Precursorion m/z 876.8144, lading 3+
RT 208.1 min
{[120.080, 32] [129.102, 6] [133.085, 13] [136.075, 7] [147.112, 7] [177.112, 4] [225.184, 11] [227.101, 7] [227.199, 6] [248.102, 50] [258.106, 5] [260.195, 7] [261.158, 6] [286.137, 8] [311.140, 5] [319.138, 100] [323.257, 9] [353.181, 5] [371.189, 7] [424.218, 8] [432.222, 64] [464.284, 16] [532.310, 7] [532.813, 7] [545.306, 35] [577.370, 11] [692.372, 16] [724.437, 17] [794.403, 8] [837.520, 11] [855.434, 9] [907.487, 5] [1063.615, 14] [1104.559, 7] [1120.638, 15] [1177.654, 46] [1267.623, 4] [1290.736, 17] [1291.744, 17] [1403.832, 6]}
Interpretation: (+43.01)-GFALLFYLEQLLGGPEIFLGFLK - very high, 99%
Modifications: carbamylation on the N-terminus; Formula: C131H194N26O31; Intensity explained: 88%; Cleavages seen: 17 of 22; Protein: Leukotriene A-4 hydrolase (LTA4H, P09960); Residues: 387-409; Protein's organism: Homo sapiens; Precursor neutral mass: 2627.421 Da; Order not fixed by the main ion series: G1-F2, L8-Q10, P15-E16, G20-F21
Annotated peaks:
{[120.080, 32] [immonium F] [129.102, 6] [y(1)-H2O] [133.085, 13] [none] [136.075, 7] [immonium Y] [147.112, 7] [y(1)] [177.112, 4] [none] [225.184, 11] [none] [227.101, 7] [internal PE] [227.199, 6] [none] [248.102, 50] [b(2)] [258.106, 5] [internal EQ] [260.195, 7] [y(2)] [261.158, 6] [internal LF] [286.137, 8] [none] [311.140, 5] [internal FY] [319.138, 100] [b(3)] [323.257, 9] [none] [353.181, 5] [internal LEQ-H2O] [371.189, 7] [internal LEQ] [424.218, 8] [internal LFY] [432.222, 64] [b(4)] [464.284, 16] [y(4)] [532.310, 7] [y(9)(2+)] [532.813, 7] [y(9)(2+) iso1] [545.306, 35] [b(5)] [577.370, 11] [y(5)] [692.372, 16] [b(6)] [724.437, 17] [y(6)] [794.403, 8] [none] [837.520, 11] [y(7)] [855.434, 9] [b(7)] [907.487, 5] [none] [1063.615, 14] [y(9)] [1104.559, 7] [none] [1120.638, 15] [y(10)] [1177.654, 46] [y(11)] [1267.623, 4] [none] [1290.736, 17] [y(12)] [1291.744, 17] [y(12) iso1] [1403.832, 6] [y(13)]}

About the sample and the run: The sample was prepared from Homo sapiens. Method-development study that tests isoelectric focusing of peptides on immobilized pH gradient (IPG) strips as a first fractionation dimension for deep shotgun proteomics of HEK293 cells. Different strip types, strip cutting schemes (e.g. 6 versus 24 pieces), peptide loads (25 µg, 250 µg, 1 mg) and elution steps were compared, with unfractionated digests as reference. Sample details: run type: fraction series; strain: HEK293; material: cells; dose: 1 mg peptide; fraction: 01. The digestion used trypsin. The fragmentation method was HCD.